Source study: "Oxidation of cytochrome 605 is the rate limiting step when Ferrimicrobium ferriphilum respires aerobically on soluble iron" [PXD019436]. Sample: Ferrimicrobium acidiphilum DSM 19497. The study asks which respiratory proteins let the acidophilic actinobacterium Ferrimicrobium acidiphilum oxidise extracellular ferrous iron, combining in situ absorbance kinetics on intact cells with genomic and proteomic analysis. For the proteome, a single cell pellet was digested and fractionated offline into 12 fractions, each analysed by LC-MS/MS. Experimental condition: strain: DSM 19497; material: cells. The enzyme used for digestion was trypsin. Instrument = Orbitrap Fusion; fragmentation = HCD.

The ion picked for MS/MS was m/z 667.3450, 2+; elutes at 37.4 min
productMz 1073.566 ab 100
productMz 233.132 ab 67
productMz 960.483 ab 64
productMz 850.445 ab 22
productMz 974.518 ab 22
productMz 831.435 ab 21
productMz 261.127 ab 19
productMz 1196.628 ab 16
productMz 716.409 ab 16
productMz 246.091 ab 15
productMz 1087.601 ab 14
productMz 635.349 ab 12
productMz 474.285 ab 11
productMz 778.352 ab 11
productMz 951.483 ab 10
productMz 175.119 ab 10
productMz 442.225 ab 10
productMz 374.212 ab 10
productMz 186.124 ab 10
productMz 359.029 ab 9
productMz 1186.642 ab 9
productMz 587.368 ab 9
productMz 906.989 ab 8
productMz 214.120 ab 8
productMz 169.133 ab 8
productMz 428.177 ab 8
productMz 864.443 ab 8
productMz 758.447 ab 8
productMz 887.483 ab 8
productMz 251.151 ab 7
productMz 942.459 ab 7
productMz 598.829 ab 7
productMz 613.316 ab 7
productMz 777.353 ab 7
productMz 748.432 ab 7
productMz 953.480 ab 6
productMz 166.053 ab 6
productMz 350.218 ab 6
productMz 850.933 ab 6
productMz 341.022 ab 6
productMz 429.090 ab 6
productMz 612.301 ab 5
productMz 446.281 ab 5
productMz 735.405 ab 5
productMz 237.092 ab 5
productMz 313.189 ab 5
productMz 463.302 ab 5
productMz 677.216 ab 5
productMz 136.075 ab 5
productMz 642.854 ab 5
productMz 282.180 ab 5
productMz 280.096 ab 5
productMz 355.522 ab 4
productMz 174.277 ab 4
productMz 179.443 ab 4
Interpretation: M[Oxidation]IIEDEILWR
Assignment confidence: 0.99
PTMs: oxidation on M1 | Molecular formula: C60H96N14O18S | Error: +0.5 ppm | Bond coverage: 8 of 9 | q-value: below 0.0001 | Protein's organism: Ferrimicrobium acidiphilum | Measured neutral mass: 1332.675 Da | Order taken from the database: L8-W9
Peak annotations: 175.12 y1; 474.29 y3; 587.37 y4; 716.41 y5; 831.44 y6; 960.48 y7; 1073.57 y8; 1186.64 y9; 261.13 b2; 374.21 b3; 942.46 y7-H2O; 233.13 a2; 635.35 precursor-CH4SO 2+
Apparently also in the isolation window: LHVILGDANLSETSTWLK [z=3] - 251.15 b2; 350.22 b3; 463.30 b4; 735.41 y6; 748.43 b7; 864.44 y7; 951.48 y8